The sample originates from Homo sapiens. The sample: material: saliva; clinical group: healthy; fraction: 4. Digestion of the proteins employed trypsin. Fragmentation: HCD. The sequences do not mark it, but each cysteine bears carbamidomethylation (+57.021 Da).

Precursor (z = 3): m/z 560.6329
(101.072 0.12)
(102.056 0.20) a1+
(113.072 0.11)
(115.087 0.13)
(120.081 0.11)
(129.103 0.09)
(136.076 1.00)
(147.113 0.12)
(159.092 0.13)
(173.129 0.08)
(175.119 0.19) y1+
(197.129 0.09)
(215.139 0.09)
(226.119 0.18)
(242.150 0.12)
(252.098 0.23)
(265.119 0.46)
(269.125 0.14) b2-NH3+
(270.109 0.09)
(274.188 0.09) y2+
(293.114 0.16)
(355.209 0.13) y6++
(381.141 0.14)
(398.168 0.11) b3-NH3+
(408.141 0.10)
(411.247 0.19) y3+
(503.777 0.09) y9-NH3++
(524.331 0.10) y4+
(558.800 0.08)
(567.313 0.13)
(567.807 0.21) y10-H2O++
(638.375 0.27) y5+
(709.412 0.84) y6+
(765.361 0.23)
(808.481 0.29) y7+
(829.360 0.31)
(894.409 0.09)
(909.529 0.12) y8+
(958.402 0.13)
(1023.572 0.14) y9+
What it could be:
1. ERELQ[+0.9840]NTVANLHVR, 0.60
2. ER[+0.9840]ELQNTVANLHVR, 0.25
3. ERELQN[+0.9840]TVANLHVR, 0.15
Positional isomers that this scan does not fully resolve.
Source protein: Secretory carrier-associated membrane protein 2 (SCAMP2, O15127)
Protein's organism: Homo sapiens
Observed mass: 1678.877 Da